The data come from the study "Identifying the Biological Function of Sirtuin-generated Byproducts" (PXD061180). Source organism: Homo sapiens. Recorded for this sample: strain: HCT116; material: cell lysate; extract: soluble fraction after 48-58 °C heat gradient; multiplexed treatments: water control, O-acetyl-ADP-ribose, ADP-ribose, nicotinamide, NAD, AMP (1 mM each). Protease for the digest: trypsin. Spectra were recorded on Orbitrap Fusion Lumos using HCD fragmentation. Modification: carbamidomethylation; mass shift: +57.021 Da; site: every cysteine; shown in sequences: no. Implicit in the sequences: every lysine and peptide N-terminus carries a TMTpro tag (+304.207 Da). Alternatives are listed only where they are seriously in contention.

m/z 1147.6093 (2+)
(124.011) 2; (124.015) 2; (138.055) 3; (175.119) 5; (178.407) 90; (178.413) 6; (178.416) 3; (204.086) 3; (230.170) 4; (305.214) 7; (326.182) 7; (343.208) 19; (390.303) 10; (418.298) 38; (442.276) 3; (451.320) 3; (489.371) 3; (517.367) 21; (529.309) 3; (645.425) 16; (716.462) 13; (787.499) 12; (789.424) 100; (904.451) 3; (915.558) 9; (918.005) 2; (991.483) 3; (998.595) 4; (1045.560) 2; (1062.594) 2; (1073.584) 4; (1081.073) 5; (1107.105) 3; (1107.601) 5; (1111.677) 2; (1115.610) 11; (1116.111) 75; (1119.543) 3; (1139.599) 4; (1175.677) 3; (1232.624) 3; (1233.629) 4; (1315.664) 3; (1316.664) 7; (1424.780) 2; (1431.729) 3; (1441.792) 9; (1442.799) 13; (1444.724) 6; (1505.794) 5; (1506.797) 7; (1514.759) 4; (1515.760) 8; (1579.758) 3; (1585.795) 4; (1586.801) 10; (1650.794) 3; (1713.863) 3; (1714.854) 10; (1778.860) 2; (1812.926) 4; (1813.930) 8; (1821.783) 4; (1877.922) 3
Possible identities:
  LVQAAQM(+15.99)LQSDPYSVPAR (0.99)
Modifications: oxidation on M7; Chemical formula: C94[13C]7H165N25[15N]2O31S; Monoisotopic mass: 2293.2061 Da; Error: -0.9 ppm; Cleavages seen: 15 of 17; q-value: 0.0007; Organism: Homo sapiens; Neutral mass: 2293.204 Da; Residues whose order the peaks leave open: P12-Y13, P16-A17
What each peak is:
y1 175.12
intact tag 305.21
y3-NH3 326.18
y3 343.21
a1 390.30
b1 418.30
y4 442.28
a2 489.37
b2 517.37
y5 529.31
b3 645.43
b4 716.46
b5 787.50
y7 789.42
y8 904.45
b6 915.56
y9 991.48
b7-CH4SO 998.60
b7-NH3 1045.56
b7 1062.59
b8-CH4SO 1111.68
precursor-CH4SO^2 1115.61
y10 1119.54
b8 1175.68
y11 1232.62
y11 M+1 1233.63
y12-CH4SO 1315.66
b11-CH4SO 1441.79
b11-CH4SO M+1 1442.80
b11 1505.79
b11 M+1 1506.80
y14-CH4SO 1514.76
y15-CH4SO 1585.80
y16-CH4SO 1713.86
y17-CH4SO 1812.93
y17-CH4SO M+1 1813.93